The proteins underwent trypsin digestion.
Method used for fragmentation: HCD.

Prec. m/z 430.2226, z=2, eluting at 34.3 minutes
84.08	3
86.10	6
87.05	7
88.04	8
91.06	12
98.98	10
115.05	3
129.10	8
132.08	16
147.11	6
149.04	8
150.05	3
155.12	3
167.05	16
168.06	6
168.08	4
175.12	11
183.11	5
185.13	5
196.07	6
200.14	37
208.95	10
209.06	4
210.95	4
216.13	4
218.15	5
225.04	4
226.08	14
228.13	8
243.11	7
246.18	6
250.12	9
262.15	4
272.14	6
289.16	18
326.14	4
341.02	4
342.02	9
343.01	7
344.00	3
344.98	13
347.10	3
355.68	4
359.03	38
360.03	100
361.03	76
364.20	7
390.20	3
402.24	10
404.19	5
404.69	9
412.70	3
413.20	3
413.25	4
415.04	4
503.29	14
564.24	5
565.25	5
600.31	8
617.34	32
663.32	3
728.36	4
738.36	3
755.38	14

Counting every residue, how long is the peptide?
It has 7 residues.

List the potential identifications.
NQNTINR
ID confidence: secure
Close rivals: none found

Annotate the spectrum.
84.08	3 n/a
86.10	6 immonium L/I
87.05	7 a(1)
88.04	8 n/a
91.06	12 n/a
98.98	10 n/a
115.05	3 n/a
129.10	8 n/a
132.08	16 n/a
147.11	6 n/a
149.04	8 n/a
150.05	3 n/a
155.12	3 n/a
167.05	16 n/a
168.06	6 n/a
168.08	4 n/a
175.12	11 y(1)
183.11	5 n/a
185.13	5 n/a
196.07	6 n/a
200.14	37 n/a
208.95	10 n/a
209.06	4 n/a
210.95	4 n/a
216.13	4 n/a
218.15	5 n/a
225.04	4 n/a
226.08	14 b(2)-17
228.13	8 n/a
243.11	7 b(2)
246.18	6 n/a
250.12	9 n/a
262.15	4 n/a
272.14	6 y(2)-17
289.16	18 y(2)
326.14	4 n/a
341.02	4 n/a
342.02	9 n/a
343.01	7 n/a
344.00	3 n/a
344.98	13 n/a
347.10	3 n/a
355.68	4 n/a
359.03	38 n/a
360.03	100 n/a
361.03	76 n/a
364.20	7 y(6)-18(2+)
390.20	3 n/a
402.24	10 y(3)
404.19	5 n/a
404.69	9 n/a
412.70	3 n/a
413.20	3 n/a
413.25	4 n/a
415.04	4 n/a
503.29	14 y(4)
564.24	5 n/a
565.25	5 n/a
600.31	8 y(5)-17
617.34	32 y(5)
663.32	3 n/a
728.36	4 y(6)-17
738.36	3 n/a
755.38	14 n/a